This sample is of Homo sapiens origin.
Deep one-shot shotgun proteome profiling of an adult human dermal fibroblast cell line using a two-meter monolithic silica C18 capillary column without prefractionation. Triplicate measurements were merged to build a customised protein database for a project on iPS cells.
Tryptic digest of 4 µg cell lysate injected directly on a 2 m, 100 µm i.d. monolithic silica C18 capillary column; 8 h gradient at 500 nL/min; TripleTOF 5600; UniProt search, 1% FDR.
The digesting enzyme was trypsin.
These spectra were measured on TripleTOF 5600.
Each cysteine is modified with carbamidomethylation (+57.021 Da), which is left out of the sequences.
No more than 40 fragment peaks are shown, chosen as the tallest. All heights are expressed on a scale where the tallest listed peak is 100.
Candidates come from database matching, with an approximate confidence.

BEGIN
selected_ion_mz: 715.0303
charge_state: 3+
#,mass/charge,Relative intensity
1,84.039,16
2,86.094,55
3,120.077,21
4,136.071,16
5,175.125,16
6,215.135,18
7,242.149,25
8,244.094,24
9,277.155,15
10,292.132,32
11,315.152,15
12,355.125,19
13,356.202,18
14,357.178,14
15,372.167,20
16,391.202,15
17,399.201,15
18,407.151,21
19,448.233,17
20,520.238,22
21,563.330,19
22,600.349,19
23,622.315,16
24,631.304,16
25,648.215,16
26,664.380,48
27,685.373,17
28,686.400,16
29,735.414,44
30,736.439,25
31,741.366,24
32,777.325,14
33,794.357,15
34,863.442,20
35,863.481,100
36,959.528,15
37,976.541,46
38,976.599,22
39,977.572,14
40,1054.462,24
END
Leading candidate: QYVEYQDQILQATQFIR
Reliability: very strong
Other candidates: -
Mods: none
Molecular formula: C97H147N25O30
Monoisotopic mass: 2142.0746 Da
Intensity explained: 53%
Backbone bonds with an ion: 9 of 16
Taxon: Homo sapiens
Residues the ladder does not order: Q1-Y2, Y5-Q8, Q14-R17
Peaks accounted for:
imm L/I: 86.094
internal QI: 242.149
internal QD: 244.094
b2: 292.132
internal DQI: 357.178
b3: 391.202
b4: 520.238
y4: 563.330
y10-18^2: 600.349
y5: 664.380
y6: 735.414
y7: 863.481
y8-17: 959.528
y8: 976.541
b8: 1054.462